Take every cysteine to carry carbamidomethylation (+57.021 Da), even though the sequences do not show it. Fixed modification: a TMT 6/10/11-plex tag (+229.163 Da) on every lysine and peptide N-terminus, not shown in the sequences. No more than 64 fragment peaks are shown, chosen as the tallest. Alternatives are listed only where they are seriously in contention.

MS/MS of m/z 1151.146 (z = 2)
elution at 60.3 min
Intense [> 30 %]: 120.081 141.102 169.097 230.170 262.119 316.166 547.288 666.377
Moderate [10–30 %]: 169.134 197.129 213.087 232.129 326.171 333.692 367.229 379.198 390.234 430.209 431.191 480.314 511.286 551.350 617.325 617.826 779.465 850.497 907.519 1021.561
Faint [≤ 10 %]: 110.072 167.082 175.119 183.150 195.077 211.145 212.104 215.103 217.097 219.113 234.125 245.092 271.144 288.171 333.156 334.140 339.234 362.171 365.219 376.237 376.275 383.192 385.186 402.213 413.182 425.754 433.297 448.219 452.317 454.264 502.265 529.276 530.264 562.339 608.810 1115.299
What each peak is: y(2)+ +NV (232.129), y(3)+ +F (379.198), y(5)+ +PA (547.288), b(1)+ +H (367.229), b(2)+ +I (480.314), b(3)+ +A (551.350), b(4)+ +D (666.377), b(5)+ +L (779.465), b(6)+ +A (850.497), b(7)+ +G (907.519), b(8)+ +N (1021.561), b(10)++ +PD (617.325), y(2)-NH3+ (215.103), y(3)-NH3+ (362.171), y(5)-NH3+ (530.264), b(10)-NH3++ (608.810), a(1)+ (339.234), a(2)+ (452.317), internal PAF (316.166), internal PDL (326.171), internal AFN (333.156), internal PVPA (365.219), internal PAFN (430.209), imm. H (110.072), imm. F (120.081), intact tag (230.170), b(10)++ iso1 (617.826)
Match: HIADLAGNPDLVLPVPAFNV
Posterior probability: 99%
Elemental formula: C104[13C]4H170N25[15N]O29 | Calculated mass: 2300.2732 Da | Explained intensity: 50% | Bond coverage: 12 of 19 | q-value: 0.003 | From protein: Beta-enolase (Eno3, P21550) | Protein's organism: Mus musculus | Cleavage: one end was not made by the enzyme

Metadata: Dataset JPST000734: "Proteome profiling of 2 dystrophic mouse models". The sample was taken from Mus musculus. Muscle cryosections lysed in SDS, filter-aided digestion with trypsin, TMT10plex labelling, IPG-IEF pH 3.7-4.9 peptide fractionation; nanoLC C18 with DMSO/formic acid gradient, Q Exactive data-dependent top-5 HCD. Conditions of this sample: strain: C57BL/6 background; material: tibialis anterior muscle; health: mixed: healthy and Duchenne muscular dystrophy models; time: 80 weeks of age; multiplexed genotypes: wild type, mdx, mdx52 (3 mice each); fraction: IEF fraction 25. The digesting enzyme was trypsin. The spectra come from Q Exactive, and fragmentation was by HCD.